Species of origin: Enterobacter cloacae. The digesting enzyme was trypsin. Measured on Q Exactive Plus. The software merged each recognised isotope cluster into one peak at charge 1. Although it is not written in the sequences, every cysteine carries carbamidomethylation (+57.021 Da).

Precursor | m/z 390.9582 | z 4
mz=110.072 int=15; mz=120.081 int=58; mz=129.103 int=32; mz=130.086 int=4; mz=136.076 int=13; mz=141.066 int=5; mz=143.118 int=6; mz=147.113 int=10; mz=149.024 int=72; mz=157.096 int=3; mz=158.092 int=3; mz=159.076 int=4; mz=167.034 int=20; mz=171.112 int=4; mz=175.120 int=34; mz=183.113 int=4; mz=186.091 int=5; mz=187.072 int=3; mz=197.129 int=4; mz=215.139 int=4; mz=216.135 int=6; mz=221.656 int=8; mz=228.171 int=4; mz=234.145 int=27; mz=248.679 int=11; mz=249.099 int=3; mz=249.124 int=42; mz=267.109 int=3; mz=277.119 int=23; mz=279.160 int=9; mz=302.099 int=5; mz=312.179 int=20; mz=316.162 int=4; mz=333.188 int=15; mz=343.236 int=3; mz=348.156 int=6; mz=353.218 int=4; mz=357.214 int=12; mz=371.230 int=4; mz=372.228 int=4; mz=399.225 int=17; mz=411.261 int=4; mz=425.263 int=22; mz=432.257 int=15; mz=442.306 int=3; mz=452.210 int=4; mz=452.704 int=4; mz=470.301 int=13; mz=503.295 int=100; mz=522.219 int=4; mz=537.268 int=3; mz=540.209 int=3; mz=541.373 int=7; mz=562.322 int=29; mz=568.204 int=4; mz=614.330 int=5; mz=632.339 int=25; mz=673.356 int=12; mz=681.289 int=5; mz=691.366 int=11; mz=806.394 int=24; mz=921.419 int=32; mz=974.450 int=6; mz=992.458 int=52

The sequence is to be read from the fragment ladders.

The precursor at m/z 390.9582, charge 4+, has a neutral mass of 1559.804 Da.

Reading from the C-terminal end, the y series starts at water plus a proton (19.018):
y1 175.120: +156.102 = R
y2 312.179: +137.059 = H
y3 425.263: +113.084 = L/I
y4 562.322: +137.059 = H
y5 691.366: +129.044 = E
y6 806.394: +115.028 = D
y7 921.419: +115.025 = D
y8 992.458: +71.039 = A
Last y -> MH+ (whole peptide): 568.35 = a gap, not read here

b ladder, starting at 1.007 for a proton, read from the N-terminus:
b2 228.171: +227.164 = a gap consistent with K + V
b3 357.214: +129.043 = E
b4 470.301: +113.087 = L/I

Joining the ladders at b 470.301 and y 992.458: 99.06 = V

Putting the steps together: (227.164 Da)ELVADDEHLHR. This is not a full sequence. Read L as L or I.

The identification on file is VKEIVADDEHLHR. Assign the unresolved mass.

227.164: VK, 227.163 by calculation
Peptide mass: 1559.806 Da (calculated).

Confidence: firm
Peak labels:
- 175.12: y1
- 312.18: y2
- 425.26: y3
- 562.32: y4
- 691.37: y5
- 806.39: y6
- 921.42: y7
- 992.46: y8
- 228.17: b2
- 357.21: b3
- 470.30: b4
- 158.09: y1-17
- 673.36: y5-18
- 452.21: y7-18(2+)
- 452.70: y7-17(2+)
- 974.45: y8-18
- 442.31: a4
- 302.10: int(ADD)
- 353.22: int(KEI-18)
- 371.23: int(KEI)
- 399.23: int(IVAD)
- 110.07: H immonium